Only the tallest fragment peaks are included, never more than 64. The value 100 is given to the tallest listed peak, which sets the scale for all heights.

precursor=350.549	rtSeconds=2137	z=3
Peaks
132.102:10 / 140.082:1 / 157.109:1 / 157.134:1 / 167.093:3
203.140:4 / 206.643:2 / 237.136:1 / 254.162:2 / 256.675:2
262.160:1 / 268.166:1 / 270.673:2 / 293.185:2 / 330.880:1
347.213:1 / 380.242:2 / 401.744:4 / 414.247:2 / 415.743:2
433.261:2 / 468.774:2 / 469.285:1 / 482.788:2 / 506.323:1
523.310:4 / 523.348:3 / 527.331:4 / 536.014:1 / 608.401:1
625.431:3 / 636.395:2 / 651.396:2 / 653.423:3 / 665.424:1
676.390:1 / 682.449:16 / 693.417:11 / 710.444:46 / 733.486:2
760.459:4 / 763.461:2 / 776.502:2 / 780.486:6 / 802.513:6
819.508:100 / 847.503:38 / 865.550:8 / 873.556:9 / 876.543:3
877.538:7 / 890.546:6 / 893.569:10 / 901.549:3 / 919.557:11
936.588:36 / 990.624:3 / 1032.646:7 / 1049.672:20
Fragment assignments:
132.102	y1 +L
203.140	y2 +A
206.643	b3++ +RVR
270.673	b4++ +Q
653.423	b5 +L
710.444	b6 +G
847.503	b7 +H
523.310	b4-NH3
262.160	b4-NH3++
636.395	b5-NH3
693.417	b6-NH3
347.213	b6-NH3++
415.743	b7-NH3++
625.431	a5
682.449	a6
819.508	a7
Sequence: RVRQLGHAL (0.99)
Modified residues: none | Chemical formula: C45H80N18O11 | Matched intensity: 56% | Backbone bonds with an ion: 6 of 8 | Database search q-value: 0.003 | Stretches of unproven order: R1-R3

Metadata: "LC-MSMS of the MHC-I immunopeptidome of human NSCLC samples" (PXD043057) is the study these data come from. The sample was obtained from Homo sapiens. Data were acquired on peptides that had not been treated with a protease. Spectra were acquired on orbitrap.